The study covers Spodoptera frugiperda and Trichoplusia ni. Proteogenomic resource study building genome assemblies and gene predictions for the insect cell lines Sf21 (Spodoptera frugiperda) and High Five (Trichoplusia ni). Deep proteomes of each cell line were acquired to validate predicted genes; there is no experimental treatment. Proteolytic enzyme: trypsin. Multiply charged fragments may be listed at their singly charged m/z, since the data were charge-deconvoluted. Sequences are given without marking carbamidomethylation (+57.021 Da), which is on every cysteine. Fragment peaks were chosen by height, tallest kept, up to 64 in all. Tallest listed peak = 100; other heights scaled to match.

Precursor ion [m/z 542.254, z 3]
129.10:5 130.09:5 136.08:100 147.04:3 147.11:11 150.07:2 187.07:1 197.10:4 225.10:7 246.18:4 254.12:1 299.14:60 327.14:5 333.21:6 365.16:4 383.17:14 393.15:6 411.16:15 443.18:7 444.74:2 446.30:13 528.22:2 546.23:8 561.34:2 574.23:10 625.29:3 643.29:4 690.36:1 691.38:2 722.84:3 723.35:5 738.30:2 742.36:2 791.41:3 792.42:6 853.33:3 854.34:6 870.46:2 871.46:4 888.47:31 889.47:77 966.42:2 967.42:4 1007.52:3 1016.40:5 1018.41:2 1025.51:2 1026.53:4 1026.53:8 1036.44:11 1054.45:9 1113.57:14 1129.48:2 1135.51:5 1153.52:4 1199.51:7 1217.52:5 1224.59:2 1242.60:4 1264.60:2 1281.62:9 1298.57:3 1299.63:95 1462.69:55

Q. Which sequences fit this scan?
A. YYGESHPTEDLSVK (prob. 95%)

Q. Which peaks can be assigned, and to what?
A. 129.10 y1-H2O+, 130.09 y1-NH3+, 136.08 immonium Y, 147.11 y1+, 246.18 y2+, 299.14 a2+, 327.14 b2+, 333.21 y3+, 411.16 int. GESH, 443.18 int. PTED, 444.74 y8++, 446.30 y4+, 643.29 int. PTEDLS, 690.36 y6+, 791.41 y7+, 870.46 y8-H2O+, 888.47 y8+, 1007.52 y9-H2O+, 1224.59 y11-NH3+

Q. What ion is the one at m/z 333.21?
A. m/z 333.21: y3+, the last 3 residues (SVK), charge 1+.

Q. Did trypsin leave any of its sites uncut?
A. The peptide contains none.

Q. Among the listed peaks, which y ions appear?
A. y1, y2, y3, y4, y6, y7 and y8.

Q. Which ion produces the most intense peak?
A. The peak at m/z 136.08 is immonium Y: the immonium ion of tyrosine.